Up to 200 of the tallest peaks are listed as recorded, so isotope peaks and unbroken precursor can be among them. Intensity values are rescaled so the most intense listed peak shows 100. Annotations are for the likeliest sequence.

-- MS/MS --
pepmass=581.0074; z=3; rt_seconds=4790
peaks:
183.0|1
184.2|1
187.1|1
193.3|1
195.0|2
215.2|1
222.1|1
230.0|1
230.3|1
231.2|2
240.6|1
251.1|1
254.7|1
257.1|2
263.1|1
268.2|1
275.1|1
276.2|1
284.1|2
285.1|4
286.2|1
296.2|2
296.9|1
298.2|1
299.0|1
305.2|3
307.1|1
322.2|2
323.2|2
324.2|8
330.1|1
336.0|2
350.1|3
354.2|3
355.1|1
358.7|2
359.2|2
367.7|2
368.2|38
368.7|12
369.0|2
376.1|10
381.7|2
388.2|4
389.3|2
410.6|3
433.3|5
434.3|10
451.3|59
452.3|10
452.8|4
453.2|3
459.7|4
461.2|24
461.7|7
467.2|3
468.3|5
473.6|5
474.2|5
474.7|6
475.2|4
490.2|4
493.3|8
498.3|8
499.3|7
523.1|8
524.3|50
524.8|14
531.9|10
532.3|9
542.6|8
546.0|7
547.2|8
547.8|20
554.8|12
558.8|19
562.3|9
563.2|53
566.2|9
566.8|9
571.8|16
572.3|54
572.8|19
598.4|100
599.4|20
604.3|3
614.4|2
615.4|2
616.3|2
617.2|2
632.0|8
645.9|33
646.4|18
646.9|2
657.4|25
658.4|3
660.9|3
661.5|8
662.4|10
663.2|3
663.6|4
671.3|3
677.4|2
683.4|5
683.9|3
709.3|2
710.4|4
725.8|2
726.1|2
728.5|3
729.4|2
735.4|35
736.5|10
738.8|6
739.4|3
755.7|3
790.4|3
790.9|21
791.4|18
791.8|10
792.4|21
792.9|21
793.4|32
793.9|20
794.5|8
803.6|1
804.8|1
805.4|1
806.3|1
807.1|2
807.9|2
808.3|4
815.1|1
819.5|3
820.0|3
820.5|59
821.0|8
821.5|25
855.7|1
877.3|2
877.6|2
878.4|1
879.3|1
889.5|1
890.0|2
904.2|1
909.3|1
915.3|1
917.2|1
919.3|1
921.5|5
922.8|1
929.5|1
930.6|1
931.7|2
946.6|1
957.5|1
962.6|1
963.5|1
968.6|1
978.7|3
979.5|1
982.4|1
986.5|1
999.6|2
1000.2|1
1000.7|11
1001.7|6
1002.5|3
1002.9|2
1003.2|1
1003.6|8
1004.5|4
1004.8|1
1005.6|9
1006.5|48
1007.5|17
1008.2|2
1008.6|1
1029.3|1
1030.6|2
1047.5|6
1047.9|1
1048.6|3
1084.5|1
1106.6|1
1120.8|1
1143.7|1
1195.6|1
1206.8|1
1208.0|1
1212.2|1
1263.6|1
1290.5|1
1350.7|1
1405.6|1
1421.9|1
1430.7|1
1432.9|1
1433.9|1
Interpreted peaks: 451.3 y1 +K(+304.21), 598.4 y2 +F, 735.4 y3 +H, 368.2 y3(2+), 921.5 y4 +W, 461.2 y4(2+), 683.4 y8(2+), 376.1 b1 +(+304.21)-A, 657.4 b4 +PAL, 820.5 b5 +Y, 1006.5 b6 +W, 572.3 b7(2+) +H, 645.9 b8(2+) +F, 433.3 y1-18, 434.3 y1-17, 452.3 y1 M+1, 658.4 b4 M+1, 736.5 y3 M+1, 1007.5 b6 M+1
ID: (+304.21)-APALYWHFK(+304.21)
Probability correct: 99%
Mods: a TMTpro tag on the N-terminus and a TMTpro tag on K9; Monoisotopic mass: 1740.0008 Da; Matched intensity: 39%; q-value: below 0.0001; Protein: Transcriptional regulator, TetR family (KY5_4992, A0A291QDX3); Protein positions: 40-48

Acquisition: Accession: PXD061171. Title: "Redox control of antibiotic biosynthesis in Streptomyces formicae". This one is from Streptomyces formicae. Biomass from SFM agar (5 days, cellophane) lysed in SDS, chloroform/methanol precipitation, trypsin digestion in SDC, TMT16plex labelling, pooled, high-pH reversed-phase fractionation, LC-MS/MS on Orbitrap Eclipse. Conditions of this sample: material: whole-cell biomass; medium: SFM agar; time: 5 days growth. Proteolysis was carried out with trypsin. The instrument was Orbitrap Eclipse, and the fragmentation method was CID. MS2 resolution: low (0.5 m/z tolerance).